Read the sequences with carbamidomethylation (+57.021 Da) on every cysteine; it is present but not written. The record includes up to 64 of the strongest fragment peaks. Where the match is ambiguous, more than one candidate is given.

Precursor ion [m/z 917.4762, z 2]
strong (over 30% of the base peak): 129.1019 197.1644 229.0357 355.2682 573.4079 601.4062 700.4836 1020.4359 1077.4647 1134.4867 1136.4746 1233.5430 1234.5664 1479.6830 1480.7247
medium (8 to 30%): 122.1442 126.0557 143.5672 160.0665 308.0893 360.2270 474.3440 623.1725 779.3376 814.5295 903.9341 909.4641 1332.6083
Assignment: KIIFVVGGPGSGKGTQCE
P(correct): 90%
Modified residues: only the fixed ones
Chemical formula: C80H132N22O25S
Intensity explained: 51%
Cleavages seen: 8 of 17
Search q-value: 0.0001
Protein match: Adenylate kinase isoenzyme 1 (AK1, P00568)
Organism: Homo sapiens
Stretches of unproven order: K1-I3, P9-S11, G12-Q16, C17-E18
Assignments: y2 (308.0893), b3 (355.2682), internal IFV (360.2270), a5 (573.4079), b5 (601.4062), b6 (700.4836), y7 (779.3376), b8 (814.5295), y10 (1020.4359), y11 (1077.4647), y12 (1134.4867), y13 (1233.5430), y14 (1332.6083), y15 (1479.6830)

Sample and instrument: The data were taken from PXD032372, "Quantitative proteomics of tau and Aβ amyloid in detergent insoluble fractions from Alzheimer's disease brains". Organism: Homo sapiens. Conditions of this sample: material: frontal cortex; clinical group: Alzheimer's disease. The protease used was Lys-N. The mass spectrometer used was Orbitrap Eclipse, with HCD as the fragmentation method.